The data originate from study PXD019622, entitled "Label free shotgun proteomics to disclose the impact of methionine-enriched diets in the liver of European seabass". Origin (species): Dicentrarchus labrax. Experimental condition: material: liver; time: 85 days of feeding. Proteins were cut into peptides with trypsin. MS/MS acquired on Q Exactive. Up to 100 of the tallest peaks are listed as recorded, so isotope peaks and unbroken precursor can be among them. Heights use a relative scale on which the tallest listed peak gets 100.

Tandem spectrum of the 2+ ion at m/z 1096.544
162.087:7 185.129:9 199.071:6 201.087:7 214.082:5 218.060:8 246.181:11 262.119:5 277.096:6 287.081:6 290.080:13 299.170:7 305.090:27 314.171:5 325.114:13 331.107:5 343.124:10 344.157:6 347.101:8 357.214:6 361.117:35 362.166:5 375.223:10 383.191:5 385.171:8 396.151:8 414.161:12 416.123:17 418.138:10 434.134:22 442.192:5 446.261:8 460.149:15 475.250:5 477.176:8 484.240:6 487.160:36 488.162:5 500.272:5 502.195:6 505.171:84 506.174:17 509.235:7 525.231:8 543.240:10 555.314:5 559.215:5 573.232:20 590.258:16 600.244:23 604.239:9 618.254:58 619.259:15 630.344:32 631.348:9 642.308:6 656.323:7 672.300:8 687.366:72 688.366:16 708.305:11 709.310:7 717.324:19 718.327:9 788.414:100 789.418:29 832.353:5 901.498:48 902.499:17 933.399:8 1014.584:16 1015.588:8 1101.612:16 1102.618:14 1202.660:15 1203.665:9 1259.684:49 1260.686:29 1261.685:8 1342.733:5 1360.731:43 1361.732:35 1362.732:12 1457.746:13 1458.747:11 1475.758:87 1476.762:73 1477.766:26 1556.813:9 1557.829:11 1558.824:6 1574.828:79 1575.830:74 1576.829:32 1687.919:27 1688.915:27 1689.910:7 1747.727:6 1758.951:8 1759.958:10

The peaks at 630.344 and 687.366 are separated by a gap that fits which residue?
The separation is 57.022, consistent with glycine (G) at residue mass 57.021.

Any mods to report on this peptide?
Yes. What should be reported: carbamidomethylation on C3.

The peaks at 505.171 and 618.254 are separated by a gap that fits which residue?
The match is leucine or isoleucine (L/I): gap 113.083, residue mass 113.084.

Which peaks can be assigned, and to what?
185.129 int(AI), 201.087 int(EA), 218.060 int(GC[Carbamidomethyl]), 246.181 y2, 277.096 a3, 287.081 b3-18, 290.080 int(C[Carbamidomethyl]E), 305.090 b3, 314.171 int(EAI), 347.101 int(GC[Carbamidomethyl]E), 357.214 y3-18, 361.117 int(C[Carbamidomethyl]EA), 375.223 y3, 385.171 int(PSAE), 416.123 b4-18, 418.138 int(GC[Carbamidomethyl]EA), 434.134 b4, 446.261 y4, 477.176 a5, 484.240 int(PSAEV), 487.160 b5-18, 488.162 b5-18 iso1, 505.171 b5, 506.174 b5 iso1, 590.258 a6, 600.244 b6-18, 618.254 b6, 619.259 b6 iso1, 630.344 y6, 631.348 y6 iso1, 687.366 y7, 688.366 y7 iso1, 717.324 b7, 718.327 b7 iso1, 788.414 y8, 789.418 y8 iso1, 832.353 b8, 901.498 y9, 902.499 y9 iso1, 933.399 b9, 1014.584 y10, 1015.588 y10 iso1, 1101.612 y11, 1102.618 y11 iso1, 1202.660 y12, 1203.665 y12 iso1, 1259.684 y13, 1260.686 y13 iso1, 1261.685 y13 iso2, 1360.731 y14, 1361.732 y14 iso1, 1362.732 y14 iso2, 1457.746 y15-18, 1458.747 y15-18 iso1, 1475.758 y15, 1476.762 y15 iso1, 1477.766 y15 iso2, 1556.813 y16-18, 1557.829 y16-18 iso1, 1558.824 y16-18 iso2, 1574.828 y16, 1575.830 y16 iso1, 1576.829 y16 iso2, 1687.919 y17, 1688.915 y17 iso1, 1689.910 y17 iso2, 1758.951 y18, 1759.958 y18 iso1

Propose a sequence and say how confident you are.
SGC[Carbamidomethyl]EAIVDTGTSLITGPSAEVK - 0.99

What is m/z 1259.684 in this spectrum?
For m/z 1259.684, the assignment is y13: the last 13 residues (GTSLITGPSAEVK), charge 1+.

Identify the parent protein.
Cathepsin D (ctsd, A0A8C4I4Q0), residues 277 to 298.

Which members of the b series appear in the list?
b3, b4, b5, b6, b7, b8 and b9.